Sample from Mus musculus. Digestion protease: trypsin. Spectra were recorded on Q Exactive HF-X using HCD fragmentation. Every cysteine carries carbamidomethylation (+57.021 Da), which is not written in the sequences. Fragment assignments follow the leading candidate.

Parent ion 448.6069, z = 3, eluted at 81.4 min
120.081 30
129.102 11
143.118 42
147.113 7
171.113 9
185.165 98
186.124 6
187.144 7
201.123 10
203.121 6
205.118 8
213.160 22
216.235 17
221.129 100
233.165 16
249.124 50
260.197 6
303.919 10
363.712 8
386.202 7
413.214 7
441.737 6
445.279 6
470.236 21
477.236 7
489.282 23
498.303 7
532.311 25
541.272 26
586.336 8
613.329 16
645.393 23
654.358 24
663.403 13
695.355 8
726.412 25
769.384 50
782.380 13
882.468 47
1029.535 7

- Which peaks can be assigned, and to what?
  147.113 is y1 | 260.197 is y2 | 445.279 is y4 | 532.311 is y5 | 645.393 is y6 | 489.282 is b4 | 586.336 is b5 | 129.102 is y1-H2O | 186.124 is a2 | 120.081 is F immonium

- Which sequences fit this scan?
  {"NVKFPILSANIK": "near certain"}
Likely also present: VITFIDLAGHEK, 3+, precursor 448.25. Ions: 213.160 is b2 | 413.214 is y3 | 470.236 is y4 | 541.272 is y5 | 654.358 is y6 | 769.384 is y7 | 882.468 is y8 | 1029.535 is y9